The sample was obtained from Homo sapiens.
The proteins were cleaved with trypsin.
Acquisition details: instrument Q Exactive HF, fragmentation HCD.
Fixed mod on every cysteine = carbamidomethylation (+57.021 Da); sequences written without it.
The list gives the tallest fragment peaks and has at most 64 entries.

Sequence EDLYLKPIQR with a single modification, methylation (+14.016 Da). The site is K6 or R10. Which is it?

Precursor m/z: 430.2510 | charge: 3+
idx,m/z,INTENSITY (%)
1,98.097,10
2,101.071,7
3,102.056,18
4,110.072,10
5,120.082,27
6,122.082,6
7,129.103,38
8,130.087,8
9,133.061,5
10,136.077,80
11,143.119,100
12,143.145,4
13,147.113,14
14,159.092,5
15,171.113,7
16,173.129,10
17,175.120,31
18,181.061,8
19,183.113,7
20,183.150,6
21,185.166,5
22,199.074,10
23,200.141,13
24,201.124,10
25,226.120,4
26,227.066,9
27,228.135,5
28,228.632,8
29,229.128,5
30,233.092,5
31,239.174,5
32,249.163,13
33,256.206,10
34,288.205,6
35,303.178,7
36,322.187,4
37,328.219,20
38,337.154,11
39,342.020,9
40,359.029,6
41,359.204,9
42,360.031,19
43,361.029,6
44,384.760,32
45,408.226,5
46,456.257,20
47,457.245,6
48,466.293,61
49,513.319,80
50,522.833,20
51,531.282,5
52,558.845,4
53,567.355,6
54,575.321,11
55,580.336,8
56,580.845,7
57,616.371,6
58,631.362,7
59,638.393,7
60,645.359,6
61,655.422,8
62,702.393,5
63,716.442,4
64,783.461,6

The site is K6: EDLYLK(me)PIQR. There is a fit between y1 at 175.120, y2 at 303.178 and y4 at 513.319 and K6, and none between y1 at 175.120, y2 at 303.178 and y4 at 513.319 and R10.

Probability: 90%
Fragment assignments:
Imm-Y 136.077
y4 513.319
y7^2 466.293
y6^2 384.760
y1 175.120
y5^2 328.219
y8^2 522.833
a1 102.056
int LK(me) 256.206
b2-18 227.066
y5 655.422
Imm-Q 101.071
y5-17 638.393
y2 303.178